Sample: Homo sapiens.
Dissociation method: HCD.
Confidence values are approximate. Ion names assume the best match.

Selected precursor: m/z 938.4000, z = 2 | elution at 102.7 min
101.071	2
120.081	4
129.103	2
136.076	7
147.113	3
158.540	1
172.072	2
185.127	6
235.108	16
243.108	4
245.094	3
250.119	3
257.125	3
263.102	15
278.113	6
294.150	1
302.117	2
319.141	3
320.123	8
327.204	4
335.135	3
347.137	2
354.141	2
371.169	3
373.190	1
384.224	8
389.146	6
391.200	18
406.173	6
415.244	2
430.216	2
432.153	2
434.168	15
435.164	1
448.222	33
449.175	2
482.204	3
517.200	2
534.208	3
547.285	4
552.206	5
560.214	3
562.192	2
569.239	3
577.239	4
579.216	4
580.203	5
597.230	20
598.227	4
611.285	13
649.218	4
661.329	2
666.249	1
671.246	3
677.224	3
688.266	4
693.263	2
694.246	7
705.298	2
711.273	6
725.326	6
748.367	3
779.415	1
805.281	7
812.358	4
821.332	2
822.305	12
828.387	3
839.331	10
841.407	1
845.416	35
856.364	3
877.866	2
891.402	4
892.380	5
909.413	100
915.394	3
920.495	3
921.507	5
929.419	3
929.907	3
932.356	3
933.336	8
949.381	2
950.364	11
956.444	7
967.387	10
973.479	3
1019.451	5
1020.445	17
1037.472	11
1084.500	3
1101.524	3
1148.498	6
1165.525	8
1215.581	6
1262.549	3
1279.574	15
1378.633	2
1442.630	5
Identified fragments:
147.11 → y(1) +K
294.15 → y(2) +M[+15.9949]
391.20 → y(3) +P
448.22 → y(4) +G
611.29 → y(5) +Y
725.33 → y(6) +N
812.36 → y(7) +S
909.41 → y(8) +P
1037.47 → y(9) +Q
1165.53 → y(10) +Q
1279.57 → y(11) +N
1442.63 → y(12) +Y
263.10 → b(2) +DF
320.12 → b(3) +G
434.17 → b(4) +N
597.23 → b(5) +Y
711.27 → b(6) +N
839.33 → b(7) +Q
967.39 → b(8) +Q
129.10 → y(1)-H2O
327.20 → y(3)-CH4SO
373.19 → y(3)-H2O
384.22 → y(4)-CH4SO
547.29 → y(5)-CH4SO
661.33 → y(6)-CH4SO
845.42 → y(8)-CH4SO
891.40 → y(8)-H2O
892.38 → y(8)-NH3
973.48 → y(9)-CH4SO
1020.45 → y(9)-NH3
1101.52 → y(10)-CH4SO
1148.50 → y(10)-NH3
1215.58 → y(11)-CH4SO
1262.55 → y(11)-NH3
1378.63 → y(12)-CH4SO
245.09 → b(2)-H2O
302.12 → b(3)-H2O
579.22 → b(5)-H2O
580.20 → b(5)-NH3
693.26 → b(6)-H2O
694.25 → b(6)-NH3
822.31 → b(7)-NH3
949.38 → b(8)-H2O
950.36 → b(8)-NH3
235.11 → a(2)
406.17 → a(4)
172.07 → internal-GN
243.11 → internal-NQ
250.12 → internal-NY-CO
257.13 → internal-QQ
278.11 → internal-NY
319.14 → internal-FGN
335.14 → internal-GNY
371.17 → internal-NQQ
449.18 → internal-GNYN
482.20 → internal-FGNY
101.07 → Imm-Q
120.08 → Imm-F
136.08 → Imm-Y
Peptide call: DFGNYNQQPSNYGPM[+15.9949]K [firm]
Elemental formula: C81H114N22O28S | Theoretical neutral mass: 1874.7894 Da | Error: -2.1 ppm | Intensity explained: 79% | Bonds covered: 14 of 15 | Protein's organism: Homo sapiens | Neutral mass: 1874.785 Da